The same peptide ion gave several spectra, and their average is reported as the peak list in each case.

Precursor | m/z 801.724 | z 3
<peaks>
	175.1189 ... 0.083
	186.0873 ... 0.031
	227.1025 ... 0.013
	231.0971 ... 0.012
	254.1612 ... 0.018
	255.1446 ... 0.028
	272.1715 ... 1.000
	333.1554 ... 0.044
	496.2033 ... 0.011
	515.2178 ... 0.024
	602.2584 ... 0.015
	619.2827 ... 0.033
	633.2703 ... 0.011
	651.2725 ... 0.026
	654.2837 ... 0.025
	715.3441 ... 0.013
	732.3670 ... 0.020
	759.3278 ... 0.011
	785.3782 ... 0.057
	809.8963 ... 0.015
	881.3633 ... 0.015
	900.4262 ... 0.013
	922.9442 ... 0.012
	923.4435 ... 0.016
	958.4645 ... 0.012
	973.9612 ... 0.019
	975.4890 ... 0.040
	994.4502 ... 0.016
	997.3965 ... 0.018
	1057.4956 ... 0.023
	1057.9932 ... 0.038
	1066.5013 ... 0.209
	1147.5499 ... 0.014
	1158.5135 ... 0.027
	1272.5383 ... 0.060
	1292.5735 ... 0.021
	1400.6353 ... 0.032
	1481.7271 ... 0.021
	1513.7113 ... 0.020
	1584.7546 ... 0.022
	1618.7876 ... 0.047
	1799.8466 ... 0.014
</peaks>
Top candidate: NAFSQALKN[+0.9840]YLTEHPEATDPR, probability 0.99
Modifications: deamidation on N9 | Elemental formula: C105H159N29O36 | Matched intensity: 82% | Cleavages seen: 11 of 20 | Protein: D-tagatose-1,6-bisphosphate aldolase subunit GatY (gatY, P0C8J6) | Taxon: Escherichia coli | Order taken from the database: N1-A2, S4-A6, K8-N9, Y10-E13, P15-E16, T18-D19
Assigned peaks: 175.12 -> y1, 186.09 -> b2, 227.10 -> int PE, 231.10 -> int TE, 254.16 -> y2-H2O, 255.14 -> y2-NH3, 272.17 -> y2, 333.16 -> b3, 602.26 -> b6-NH3, 619.28 -> b6, 715.34 -> b7-NH3, 732.37 -> b7, 785.38 -> y7, 809.90 -> b14^2, 922.94 -> b16^2, 923.44 -> b16^2 M+1, 958.46 -> b17^2, 975.49 -> b9, 1057.50 -> b19-H2O^2, 1057.99 -> b19-NH3^2, 1066.50 -> b19^2, 1481.73 -> b13, 1618.79 -> b14

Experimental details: The biological source of the sample is Escherichia coli. Fragmentation type: HCD.